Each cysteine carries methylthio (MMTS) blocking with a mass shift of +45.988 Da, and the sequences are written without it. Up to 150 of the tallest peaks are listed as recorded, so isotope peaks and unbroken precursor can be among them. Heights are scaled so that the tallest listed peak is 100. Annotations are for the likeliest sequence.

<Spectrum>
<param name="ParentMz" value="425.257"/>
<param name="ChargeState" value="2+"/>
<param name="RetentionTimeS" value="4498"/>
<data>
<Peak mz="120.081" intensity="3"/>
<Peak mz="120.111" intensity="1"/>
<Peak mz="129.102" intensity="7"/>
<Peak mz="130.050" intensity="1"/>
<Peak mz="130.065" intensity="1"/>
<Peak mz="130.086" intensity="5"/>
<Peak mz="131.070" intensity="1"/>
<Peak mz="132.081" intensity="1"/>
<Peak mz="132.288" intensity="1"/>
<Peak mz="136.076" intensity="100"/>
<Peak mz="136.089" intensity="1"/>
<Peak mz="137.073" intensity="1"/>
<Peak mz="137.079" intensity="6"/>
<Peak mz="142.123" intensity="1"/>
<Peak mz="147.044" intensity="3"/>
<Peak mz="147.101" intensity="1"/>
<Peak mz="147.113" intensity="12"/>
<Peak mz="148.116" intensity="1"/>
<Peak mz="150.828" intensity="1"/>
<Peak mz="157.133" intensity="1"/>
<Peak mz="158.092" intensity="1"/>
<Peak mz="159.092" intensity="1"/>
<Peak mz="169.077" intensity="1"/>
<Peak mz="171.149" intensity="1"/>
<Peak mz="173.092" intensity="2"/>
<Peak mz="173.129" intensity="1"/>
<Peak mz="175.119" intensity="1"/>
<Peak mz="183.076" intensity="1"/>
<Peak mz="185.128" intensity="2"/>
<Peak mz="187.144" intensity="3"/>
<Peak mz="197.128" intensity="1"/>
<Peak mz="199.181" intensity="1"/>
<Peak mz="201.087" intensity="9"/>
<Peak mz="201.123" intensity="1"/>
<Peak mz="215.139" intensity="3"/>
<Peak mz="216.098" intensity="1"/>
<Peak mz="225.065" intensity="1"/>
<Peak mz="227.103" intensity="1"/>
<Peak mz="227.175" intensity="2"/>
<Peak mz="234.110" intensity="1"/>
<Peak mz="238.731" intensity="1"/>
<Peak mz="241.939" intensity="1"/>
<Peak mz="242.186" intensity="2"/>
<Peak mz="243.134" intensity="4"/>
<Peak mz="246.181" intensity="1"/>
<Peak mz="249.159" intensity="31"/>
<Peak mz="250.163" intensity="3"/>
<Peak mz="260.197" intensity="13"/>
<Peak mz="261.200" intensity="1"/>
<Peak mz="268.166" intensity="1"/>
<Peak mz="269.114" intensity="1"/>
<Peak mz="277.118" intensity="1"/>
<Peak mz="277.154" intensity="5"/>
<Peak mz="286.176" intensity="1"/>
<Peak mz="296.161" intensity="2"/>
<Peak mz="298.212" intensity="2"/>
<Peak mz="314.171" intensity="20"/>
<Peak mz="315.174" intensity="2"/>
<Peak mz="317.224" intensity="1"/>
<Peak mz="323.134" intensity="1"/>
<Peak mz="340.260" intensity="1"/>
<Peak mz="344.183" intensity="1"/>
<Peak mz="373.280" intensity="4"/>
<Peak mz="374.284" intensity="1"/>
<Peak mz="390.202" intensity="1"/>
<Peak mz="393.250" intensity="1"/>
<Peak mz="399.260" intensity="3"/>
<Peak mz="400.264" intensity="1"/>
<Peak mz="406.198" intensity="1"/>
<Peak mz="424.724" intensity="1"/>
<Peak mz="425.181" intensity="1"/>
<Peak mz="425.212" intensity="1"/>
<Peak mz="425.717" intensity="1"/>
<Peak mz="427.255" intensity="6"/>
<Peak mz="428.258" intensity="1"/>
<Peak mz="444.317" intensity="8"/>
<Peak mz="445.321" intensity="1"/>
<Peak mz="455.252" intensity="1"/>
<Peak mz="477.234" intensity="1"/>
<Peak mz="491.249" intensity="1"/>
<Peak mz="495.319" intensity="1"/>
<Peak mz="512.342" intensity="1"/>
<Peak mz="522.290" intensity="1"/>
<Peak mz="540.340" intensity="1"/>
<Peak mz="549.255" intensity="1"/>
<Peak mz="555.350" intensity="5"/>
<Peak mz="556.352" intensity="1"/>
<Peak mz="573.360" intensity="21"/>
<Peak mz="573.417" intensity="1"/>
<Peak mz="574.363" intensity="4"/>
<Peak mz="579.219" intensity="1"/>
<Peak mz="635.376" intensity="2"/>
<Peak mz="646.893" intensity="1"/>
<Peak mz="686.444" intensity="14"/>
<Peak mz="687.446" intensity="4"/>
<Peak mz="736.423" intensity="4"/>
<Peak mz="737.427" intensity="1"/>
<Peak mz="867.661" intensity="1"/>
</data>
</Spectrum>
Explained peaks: y1-H2O 129.102; y1-NH3 130.086; imm(Y) 136.076; imm(Y) isotope 137.079; y1 147.113; y1 isotope 148.116; internal-AL-CO 157.133; internal-EA-CO 173.092; internal-EA-H2O 183.076; internal-AL 185.128; internal-LL-CO 199.181; internal-EA 201.087; internal-LE-CO 215.139; internal-LL 227.175; y2-H2O 242.186; internal-LE 243.134; a2 249.159; a2 isotope 250.163; y2 260.197; y2 isotope 261.200; b2 277.154; internal-LEA-H2O 296.161; internal-ALL 298.212; internal-LEA 314.171; internal-LEA isotope 315.174; y3 373.280; y3 isotope 374.284; b3 406.198; internal-LEAL 427.255; internal-LEAL isotope 428.258; y4 444.317; y4 isotope 445.321; b4 477.234; y5-H2O 555.350; y5-H2O isotope 556.352; y5 573.360; y5 isotope 574.363; y6 686.444; y6 isotope 687.446
Possible identities:
1) YLEALLK 98%
Modified residues: none
Bond coverage: 6 of 6
Observed mass: 848.499 Da

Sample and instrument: The sample derives from Marchantia polymorpha. Digestion protease: trypsin. Spectra were recorded on Orbitrap Exploris 480 using HCD fragmentation.